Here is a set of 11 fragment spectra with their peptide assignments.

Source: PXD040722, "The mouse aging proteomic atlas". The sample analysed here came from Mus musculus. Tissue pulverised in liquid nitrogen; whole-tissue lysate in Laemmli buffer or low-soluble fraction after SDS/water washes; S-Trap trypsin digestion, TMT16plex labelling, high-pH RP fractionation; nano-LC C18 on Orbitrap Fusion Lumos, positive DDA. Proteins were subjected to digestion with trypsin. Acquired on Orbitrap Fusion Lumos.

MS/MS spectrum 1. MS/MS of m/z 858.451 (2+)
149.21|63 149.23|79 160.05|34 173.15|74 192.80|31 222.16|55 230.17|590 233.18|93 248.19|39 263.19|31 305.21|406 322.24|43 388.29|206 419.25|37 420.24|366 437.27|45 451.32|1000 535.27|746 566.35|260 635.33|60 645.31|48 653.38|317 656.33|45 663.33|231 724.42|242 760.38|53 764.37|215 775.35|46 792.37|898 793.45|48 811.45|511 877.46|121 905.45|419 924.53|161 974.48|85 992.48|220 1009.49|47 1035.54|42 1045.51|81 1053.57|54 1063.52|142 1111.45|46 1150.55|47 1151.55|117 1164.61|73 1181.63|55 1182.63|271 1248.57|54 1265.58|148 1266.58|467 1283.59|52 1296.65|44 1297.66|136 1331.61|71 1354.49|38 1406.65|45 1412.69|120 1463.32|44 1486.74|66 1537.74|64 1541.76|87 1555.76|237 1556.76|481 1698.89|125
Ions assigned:
ion	m/z
y(1)	451.32
y(2)	566.35
y(3)	653.38
y(4)	724.42
y(5)	811.45
y(6)	924.53
y(7)	1053.57
y(8)	1181.63
y(9)	1296.65
b(1)	420.24
b(2)	535.27
b(3)	663.33
b(4)	792.37
b(5)	905.45
b(6)	992.48
b(7)	1063.52
b(8)	1150.55
b(9)	1265.58
y(8)-NH3	1164.61
b(3)-H2O	645.31
b(6)-H2O	974.48
b(7)-H2O	1045.51
a(3)	635.33
a(4)	764.37
a(5)	877.46
intact tag	305.21
Hits: {"[+304.2071]-DDQEISASDK[+304.2071]": "very high"}
Calculated monoisotopic mass: 1714.8871 Da; Measured neutral mass: 1714.887 Da

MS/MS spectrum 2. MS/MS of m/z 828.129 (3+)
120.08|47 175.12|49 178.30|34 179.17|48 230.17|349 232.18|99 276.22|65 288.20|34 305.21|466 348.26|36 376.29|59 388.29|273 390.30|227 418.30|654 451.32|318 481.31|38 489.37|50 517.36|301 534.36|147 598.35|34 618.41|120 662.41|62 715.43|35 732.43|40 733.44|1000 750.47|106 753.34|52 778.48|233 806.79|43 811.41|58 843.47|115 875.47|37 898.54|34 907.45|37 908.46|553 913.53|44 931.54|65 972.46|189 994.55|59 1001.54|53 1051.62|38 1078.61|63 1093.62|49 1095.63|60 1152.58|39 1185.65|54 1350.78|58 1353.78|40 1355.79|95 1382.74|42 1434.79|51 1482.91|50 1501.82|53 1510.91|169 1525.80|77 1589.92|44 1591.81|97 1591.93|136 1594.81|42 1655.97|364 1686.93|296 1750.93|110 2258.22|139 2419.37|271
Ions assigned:
ion	m/z
y(1)	451.32
y(2)	598.35
y(5)	972.46
y(9)++	875.47
b(1)	418.30
b(2)	517.36
b(3)	618.41
b(4)	733.44
b(6)	931.54
b(7)	1078.61
b(8)	1510.91
y(2)-CH4SO	534.36
y(3)-CH4SO	662.41
y(4)-CH4SO	811.41
y(5)-CH4SO	908.46
y(9)-CH4SO++	843.47
b(4)-H2O	715.43
b(6)-H2O	913.53
a(1)	390.30
a(2)	489.37
a(8)	1482.91
prec-CH4SO+++	806.79
int(PTFK[+304.2071])	778.48
immonium F	120.08
intact tag	305.21
Hits: {"[+304.2071]-LVTDPTFK[+304.2071]PC[+45.9877]QM[+15.9949]K[+304.2071]": "high"}
Measured neutral mass: 2481.365 Da

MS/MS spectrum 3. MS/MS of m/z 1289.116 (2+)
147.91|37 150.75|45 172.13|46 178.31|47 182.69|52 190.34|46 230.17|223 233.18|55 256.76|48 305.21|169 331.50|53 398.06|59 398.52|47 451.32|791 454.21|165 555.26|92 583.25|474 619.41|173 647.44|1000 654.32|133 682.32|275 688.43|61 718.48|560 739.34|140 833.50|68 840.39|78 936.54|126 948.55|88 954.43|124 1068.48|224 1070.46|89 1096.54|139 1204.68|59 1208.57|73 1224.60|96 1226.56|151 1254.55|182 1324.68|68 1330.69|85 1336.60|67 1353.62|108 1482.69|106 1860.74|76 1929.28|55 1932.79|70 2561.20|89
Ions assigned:
ion	m/z
y(1)	451.32
y(3)	647.44
y(4)	718.48
y(5)	833.50
y(7)	1096.54
y(8)	1224.60
b(1)	454.21
b(2)	583.25
b(3)	682.32
b(4)	739.34
b(5)	840.39
b(6)	954.43
b(7)	1068.48
b(8)	1254.55
b(9)	1353.62
b(9)-NH3	1336.60
a(2)	555.26
a(3)	654.32
a(8)	1226.56
intact tag	305.21
Hits: {"[+304.2071]-C[+45.9877]EVGTNNWVQC[+45.9877]NDAPVK[+304.2071]": "high"}
Measured neutral mass: 2576.217 Da

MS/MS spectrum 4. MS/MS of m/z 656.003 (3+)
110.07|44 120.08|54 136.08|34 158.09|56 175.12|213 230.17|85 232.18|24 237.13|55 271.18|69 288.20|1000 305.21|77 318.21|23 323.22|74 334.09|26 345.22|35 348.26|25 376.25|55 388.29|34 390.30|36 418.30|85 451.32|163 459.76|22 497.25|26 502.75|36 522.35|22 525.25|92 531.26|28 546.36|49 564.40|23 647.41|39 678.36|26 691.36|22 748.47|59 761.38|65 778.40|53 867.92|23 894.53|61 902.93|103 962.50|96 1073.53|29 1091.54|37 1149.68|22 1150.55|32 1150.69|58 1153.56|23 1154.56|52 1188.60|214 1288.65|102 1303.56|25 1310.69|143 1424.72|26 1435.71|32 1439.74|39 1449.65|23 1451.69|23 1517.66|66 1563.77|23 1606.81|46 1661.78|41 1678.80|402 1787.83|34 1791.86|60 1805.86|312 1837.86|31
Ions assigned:
ion	m/z
y(1)	175.12
y(2)	288.20
y(5)	678.36
y(8)	962.50
y(9)	1091.54
y(10)	1188.60
b(1)	376.25
b(2)	525.25
b(4)	778.40
b(6)++	502.75
b(7)++	531.26
b(9)	1288.65
b(10)	1435.71
b(11)	1563.77
b(12)	1678.80
y(1)-NH3	158.09
y(2)-NH3	271.18
y(9)-H2O	1073.53
y(12)-NH3	1424.72
b(4)-NH3	761.38
b(12)-NH3	1661.78
a(1)	348.26
a(2)	497.25
immonium F	120.08
intact tag	305.21
Hits: {"[+304.2071]-AC[+45.9877]PRPEGLNFQDLR": "high"}
Measured neutral mass: 1964.987 Da

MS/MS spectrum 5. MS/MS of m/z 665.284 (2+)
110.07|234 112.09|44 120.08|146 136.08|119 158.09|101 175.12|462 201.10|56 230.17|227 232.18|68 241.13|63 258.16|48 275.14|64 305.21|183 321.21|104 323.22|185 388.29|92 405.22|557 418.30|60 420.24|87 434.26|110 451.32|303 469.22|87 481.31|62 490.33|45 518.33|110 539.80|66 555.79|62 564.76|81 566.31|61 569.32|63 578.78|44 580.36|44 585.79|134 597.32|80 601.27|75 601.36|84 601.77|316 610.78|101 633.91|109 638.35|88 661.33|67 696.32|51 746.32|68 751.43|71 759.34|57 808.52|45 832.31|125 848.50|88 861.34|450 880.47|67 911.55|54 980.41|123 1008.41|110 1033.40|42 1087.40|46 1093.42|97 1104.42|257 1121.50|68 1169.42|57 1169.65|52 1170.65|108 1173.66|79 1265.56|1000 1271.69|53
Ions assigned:
ion	m/z
y(1)	175.12
y(3)	469.22
b(1)	434.26
b(2)	597.32
b(3)	746.32
b(4)	861.34
b(5)	1008.41
y(1)-NH3	158.09
y(2)-CH4SO	258.16
y(3)-CH4SO	405.22
y(6)-CH4SO	832.31
a(2)	569.32
a(5)	980.41
immonium R-NH3	112.09
immonium F	120.08
immonium Y	136.08
intact tag	305.21
Hits: {"[+304.2071]-EYC[+45.9877]DFM[+15.9949]R": "high"}
Measured neutral mass: 1328.553 Da

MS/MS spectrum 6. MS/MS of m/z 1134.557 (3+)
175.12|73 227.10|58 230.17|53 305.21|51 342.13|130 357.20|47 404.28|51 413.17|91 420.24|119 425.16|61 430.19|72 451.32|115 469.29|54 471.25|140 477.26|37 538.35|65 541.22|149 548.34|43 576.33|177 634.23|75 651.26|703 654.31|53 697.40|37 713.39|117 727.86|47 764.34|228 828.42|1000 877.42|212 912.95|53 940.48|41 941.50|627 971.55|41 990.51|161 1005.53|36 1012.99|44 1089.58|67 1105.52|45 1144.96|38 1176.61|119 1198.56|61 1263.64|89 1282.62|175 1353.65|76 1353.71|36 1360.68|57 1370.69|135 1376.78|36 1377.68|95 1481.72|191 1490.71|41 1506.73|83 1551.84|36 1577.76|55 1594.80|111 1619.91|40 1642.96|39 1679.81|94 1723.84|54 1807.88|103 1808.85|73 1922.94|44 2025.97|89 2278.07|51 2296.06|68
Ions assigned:
ion	m/z
y(1)	175.12
y(3)	425.16
y(5)	651.26
y(6)	764.34
y(7)	877.42
y(8)	990.51
y(9)	1089.58
y(10)	1176.61
y(11)	1263.64
y(12)	1377.68
y(13)	1506.73
y(14)	1577.76
b(1)	420.24
b(2)	477.26
b(3)	576.33
b(4)	713.39
b(4)++	357.20
b(5)	828.42
b(6)	941.50
b(6)++	471.25
b(9)	1282.62
b(10)	1353.65
b(11)	1481.72
b(12)	1594.80
b(13)	1723.84
b(14)++	912.95
b(16)++	1012.99
y(5)-NH3	634.23
b(19)-NH3	2296.06
a(3)	548.34
int(PE)	227.10
int(PED)	342.13
int(PEDA)	413.17
int(PEDAQ)	541.22
int(PEDAQL)	654.31
intact tag	305.21
Hits: {"[+304.2071]-DGVHDIPEDAQLETAENSSVIIIPEC[+45.9877]TR": "high"}
Measured neutral mass: 3400.649 Da

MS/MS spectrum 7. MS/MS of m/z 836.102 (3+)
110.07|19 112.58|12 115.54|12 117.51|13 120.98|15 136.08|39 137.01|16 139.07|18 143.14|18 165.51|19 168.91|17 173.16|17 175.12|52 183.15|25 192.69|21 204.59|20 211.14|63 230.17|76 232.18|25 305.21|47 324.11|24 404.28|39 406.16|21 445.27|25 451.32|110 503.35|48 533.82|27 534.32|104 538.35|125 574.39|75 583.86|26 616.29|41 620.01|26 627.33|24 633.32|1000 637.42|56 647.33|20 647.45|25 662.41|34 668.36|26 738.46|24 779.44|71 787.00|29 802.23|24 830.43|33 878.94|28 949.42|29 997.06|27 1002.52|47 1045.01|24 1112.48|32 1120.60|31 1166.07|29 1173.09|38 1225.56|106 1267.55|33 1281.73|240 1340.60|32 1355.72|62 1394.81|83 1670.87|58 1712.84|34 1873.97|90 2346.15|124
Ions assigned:
ion	m/z
y(1)	175.12
y(2)	324.11
y(5)	633.32
y(8)	949.42
y(9)	1112.48
y(10)	1225.56
y(11)	1340.60
b(4)++	534.32
b(5)++	583.86
b(6)	1281.73
b(7)	1394.81
b(8)++	779.44
b(11)	1873.97
y(3)-NH3	406.16
y(5)-NH3	616.29
prec-NH3+++	830.43
int(PL-CO)	183.15
int(PL)	211.14
immonium Y	136.08
intact tag	305.21
Hits: {"[+304.2071]-NK[+304.2071]SEVDLYNSDPLVC[+45.9877]R": "high"}
Measured neutral mass: 2505.284 Da

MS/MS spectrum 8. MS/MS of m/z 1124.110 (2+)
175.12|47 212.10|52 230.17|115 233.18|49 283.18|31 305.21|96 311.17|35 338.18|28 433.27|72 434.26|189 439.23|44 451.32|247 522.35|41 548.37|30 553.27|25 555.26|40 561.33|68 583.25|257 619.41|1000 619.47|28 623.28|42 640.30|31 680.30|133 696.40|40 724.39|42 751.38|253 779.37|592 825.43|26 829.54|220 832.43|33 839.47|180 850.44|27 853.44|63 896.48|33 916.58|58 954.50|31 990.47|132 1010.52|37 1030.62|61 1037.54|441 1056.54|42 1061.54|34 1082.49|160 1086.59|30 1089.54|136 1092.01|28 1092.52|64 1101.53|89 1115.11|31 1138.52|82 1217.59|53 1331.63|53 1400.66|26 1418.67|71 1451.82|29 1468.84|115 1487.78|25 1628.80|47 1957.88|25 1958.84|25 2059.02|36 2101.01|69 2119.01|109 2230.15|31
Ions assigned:
ion	m/z
y(1)	451.32
y(2)	522.35
y(3)	619.41
y(5)	829.54
y(6)	916.58
y(7)	1030.62
y(11)	1468.84
b(1)	434.26
b(2)	583.25
b(3)	680.30
b(4)	779.37
b(6)	990.47
b(7)	1089.54
b(8)	1217.59
b(9)	1331.63
b(10)	1418.67
b(12)	1628.80
y(11)-NH3	1451.82
b(10)-H2O	1400.66
a(2)	555.26
a(4)	751.38
a(7)	1061.54
prec-H2O++	1115.11
int(PN)	212.10
int(VPN)	311.17
int(PNVQ)	439.23
int(PNVQN)	553.27
int(PNVQNS)	640.30
intact tag	305.21
Hits: {"[+304.2071]-EC[+45.9877]PVPNVQNSPIPAK[+304.2071]": "high"}
Measured neutral mass: 2246.205 Da

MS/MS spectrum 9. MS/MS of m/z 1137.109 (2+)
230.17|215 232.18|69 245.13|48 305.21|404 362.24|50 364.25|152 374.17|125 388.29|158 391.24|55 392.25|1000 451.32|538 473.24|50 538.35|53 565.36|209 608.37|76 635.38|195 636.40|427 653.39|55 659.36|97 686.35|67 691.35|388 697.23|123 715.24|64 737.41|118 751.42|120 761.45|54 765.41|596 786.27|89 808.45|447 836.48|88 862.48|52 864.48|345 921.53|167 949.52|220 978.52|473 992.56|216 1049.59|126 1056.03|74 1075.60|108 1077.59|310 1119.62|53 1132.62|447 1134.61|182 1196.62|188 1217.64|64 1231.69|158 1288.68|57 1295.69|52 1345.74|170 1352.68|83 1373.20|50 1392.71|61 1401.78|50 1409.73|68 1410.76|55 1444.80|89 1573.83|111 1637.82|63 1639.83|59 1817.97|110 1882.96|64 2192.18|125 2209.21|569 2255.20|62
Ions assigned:
ion	m/z
y(1)	451.32
y(2)	565.36
y(3)	636.40
y(4)	751.42
y(5)	808.45
y(6)	921.53
y(7)	992.56
y(9)	1196.62
y(10)	1295.69
y(11)	1409.73
b(1)	392.25
b(4)	765.41
b(5)	864.48
b(6)	978.52
b(7)	1077.59
b(8)	1134.61
b(10)	1352.68
b(13)	1637.82
y(8)-CH4SO	1075.60
y(9)-CH4SO	1132.62
y(10)-CH4SO	1231.69
y(11)-CH4SO	1345.74
y(11)-NH3	1392.71
y(12)-CH4SO	1444.80
y(15)-CH4SO	1817.97
b(9)-CH4SO	1217.64
b(10)-CH4SO	1288.68
a(1)	364.25
a(3)	608.37
a(4)	737.41
a(5)	836.48
a(7)	1049.59
int(PF)	245.13
int(PFE)	374.17
int(PFEV)	473.24
int(PFEVNV)	686.35
intact tag	305.21
Hits: {"[+304.2071]-SPFEVNVGM[+15.9949]ALGDANK[+304.2071]": "very high"}
Calculated monoisotopic mass: 2272.2019 Da; Measured neutral mass: 2272.203 Da

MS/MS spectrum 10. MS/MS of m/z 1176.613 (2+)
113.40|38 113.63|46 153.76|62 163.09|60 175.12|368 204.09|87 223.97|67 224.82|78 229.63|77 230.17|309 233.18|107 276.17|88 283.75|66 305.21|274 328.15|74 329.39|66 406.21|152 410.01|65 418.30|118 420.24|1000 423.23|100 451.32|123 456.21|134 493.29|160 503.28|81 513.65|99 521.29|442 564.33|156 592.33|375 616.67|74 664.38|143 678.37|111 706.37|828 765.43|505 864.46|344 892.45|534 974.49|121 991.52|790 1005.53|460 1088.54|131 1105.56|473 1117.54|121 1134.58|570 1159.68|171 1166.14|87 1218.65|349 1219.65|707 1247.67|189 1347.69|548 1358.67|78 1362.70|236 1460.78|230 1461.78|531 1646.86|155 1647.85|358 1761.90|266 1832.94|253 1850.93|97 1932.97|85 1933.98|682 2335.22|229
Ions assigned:
ion	m/z
y(1)	175.12
y(2)	276.17
y(3)	423.23
y(6)	664.38
y(7)	765.43
y(9)	991.52
y(10)	1105.56
y(11)	1218.65
y(12)	1347.69
y(13)	1460.78
y(14)	1646.86
y(17)	1932.97
b(1)	420.24
b(2)	521.29
b(3)	592.33
b(4)	706.37
b(5)	892.45
b(6)	1005.53
b(7)	1134.58
b(8)	1247.67
y(3)-NH3	406.21
y(9)-NH3	974.49
y(10)-NH3	1088.54
b(2)-H2O	503.28
b(7)-NH3	1117.54
a(2)	493.29
a(3)	564.33
a(5)	864.46
int(PET)	328.15
int(PETGA)	456.21
intact tag	305.21
Hits: {"[+304.2071]-DTANWLEINPETGAIFTR": "very high"}
Calculated monoisotopic mass: 2351.2082 Da; Measured neutral mass: 2351.211 Da

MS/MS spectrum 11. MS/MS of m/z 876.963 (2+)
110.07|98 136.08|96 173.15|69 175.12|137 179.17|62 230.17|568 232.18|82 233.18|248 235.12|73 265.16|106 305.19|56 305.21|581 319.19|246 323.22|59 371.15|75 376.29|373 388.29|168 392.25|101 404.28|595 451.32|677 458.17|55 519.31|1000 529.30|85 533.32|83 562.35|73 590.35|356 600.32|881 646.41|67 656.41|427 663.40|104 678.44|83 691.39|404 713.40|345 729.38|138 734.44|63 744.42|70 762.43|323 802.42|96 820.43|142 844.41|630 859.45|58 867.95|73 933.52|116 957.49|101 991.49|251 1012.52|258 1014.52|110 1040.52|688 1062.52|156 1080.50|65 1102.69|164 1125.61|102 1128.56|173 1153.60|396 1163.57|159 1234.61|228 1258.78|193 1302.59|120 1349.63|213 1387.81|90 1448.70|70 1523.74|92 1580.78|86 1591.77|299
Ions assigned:
ion	m/z
y(1)	451.32
y(2)	600.32
y(3)	713.40
y(5)	991.49
y(6)	1062.52
y(7)	1163.57
y(8)	1234.61
y(9)	1349.63
b(1)	404.28
b(2)	519.31
b(3)	590.35
b(4)	691.39
b(5)	762.43
b(7)	1040.52
b(8)	1153.60
b(9)	1302.59
b(5)-H2O	744.42
b(6)-H2O	859.45
a(1)	376.29
a(3)	562.35
a(4)	663.40
a(5)	734.44
a(7)	1012.52
a(8)	1125.61
prec-H2O++	867.95
immonium Y	136.08
intact tag	305.21
Hits: {"[+304.2071]-VDATADYIC[+45.9877]K[+304.2071]": "high"}
Measured neutral mass: 1751.911 Da